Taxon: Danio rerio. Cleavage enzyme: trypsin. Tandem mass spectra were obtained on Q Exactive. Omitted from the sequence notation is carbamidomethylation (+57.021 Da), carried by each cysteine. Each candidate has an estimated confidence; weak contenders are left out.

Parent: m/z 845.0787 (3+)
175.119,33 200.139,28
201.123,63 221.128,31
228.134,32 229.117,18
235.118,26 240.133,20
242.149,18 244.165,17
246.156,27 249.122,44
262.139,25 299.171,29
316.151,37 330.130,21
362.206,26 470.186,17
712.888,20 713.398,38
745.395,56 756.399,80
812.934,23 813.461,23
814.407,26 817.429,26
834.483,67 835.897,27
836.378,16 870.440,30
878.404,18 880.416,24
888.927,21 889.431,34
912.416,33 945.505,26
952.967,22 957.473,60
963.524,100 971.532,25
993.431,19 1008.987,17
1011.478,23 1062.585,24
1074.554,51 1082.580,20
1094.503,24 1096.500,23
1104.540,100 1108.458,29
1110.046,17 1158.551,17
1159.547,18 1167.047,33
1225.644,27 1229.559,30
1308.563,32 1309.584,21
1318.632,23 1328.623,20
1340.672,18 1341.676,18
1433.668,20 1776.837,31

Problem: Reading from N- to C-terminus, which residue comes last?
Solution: Lysine, i.e. K.

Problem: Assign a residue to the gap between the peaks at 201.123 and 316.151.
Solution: Delta = 115.028; match: aspartate (D) (residue mass 115.027).

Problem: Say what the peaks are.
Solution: y2 +DK 262.139; y7 834.483; y8 +E 963.524; y9 +V 1062.585; y10 +Y 1225.644; y11 +D 1340.672; y15 1776.837; y15++ 888.927; y16++ +K 952.967; y20++ 1167.047; b2 +TV 201.123; b3 +D 316.151; b8 814.407; b12 1308.563; y8-H2O 945.505; y15-NH3++ 880.416; y20-NH3++ 1158.551; y15++ isotope 889.431; y11 isotope 1341.676

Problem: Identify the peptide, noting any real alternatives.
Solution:
1. TVDANQKGTYDDYVEGLRVFDK 0.99
Likely co-fragmented peptide: SAVDDVFSNPANIDAR (2+), giving y1 175.119; y2 246.156; y7 756.399; y8 870.440; y9 957.473; y10 1104.540; y12 1318.632; y13 1433.668